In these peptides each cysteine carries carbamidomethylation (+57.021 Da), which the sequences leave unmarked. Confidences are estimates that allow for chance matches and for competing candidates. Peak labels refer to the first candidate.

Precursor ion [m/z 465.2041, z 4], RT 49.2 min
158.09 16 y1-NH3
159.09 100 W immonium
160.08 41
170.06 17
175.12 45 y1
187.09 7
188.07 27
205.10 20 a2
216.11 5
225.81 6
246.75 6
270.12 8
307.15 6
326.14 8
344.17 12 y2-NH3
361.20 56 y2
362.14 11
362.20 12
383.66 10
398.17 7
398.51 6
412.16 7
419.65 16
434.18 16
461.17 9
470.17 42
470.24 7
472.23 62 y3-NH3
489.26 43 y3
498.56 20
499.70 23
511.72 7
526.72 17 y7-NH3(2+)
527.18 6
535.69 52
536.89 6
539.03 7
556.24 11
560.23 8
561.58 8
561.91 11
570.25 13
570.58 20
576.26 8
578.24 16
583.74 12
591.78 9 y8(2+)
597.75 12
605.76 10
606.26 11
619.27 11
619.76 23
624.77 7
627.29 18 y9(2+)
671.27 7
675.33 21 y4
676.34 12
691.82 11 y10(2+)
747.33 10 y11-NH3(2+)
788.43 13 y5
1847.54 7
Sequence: MTDQEAIQDLWQWR with a calcium ion in place of two protons (+37.947 Da); the site is not settled (very likely, 90%)
Precursor neutral mass: 1856.787 Da

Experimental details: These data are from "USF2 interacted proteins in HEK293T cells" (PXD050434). Sample: Homo sapiens. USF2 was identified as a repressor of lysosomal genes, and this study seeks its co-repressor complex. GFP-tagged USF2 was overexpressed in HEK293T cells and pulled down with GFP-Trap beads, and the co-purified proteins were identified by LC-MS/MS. Recorded for this sample: strain: HEK293T; material: cells; genotype: overexpression of GFP-USF2; treatment: GFP-Trap pull-down (bait GFP-USF2); extract: GFP-Trap eluate. Digest: trypsin. Acquisition details: instrument Orbitrap Exploris 240, fragmentation HCD.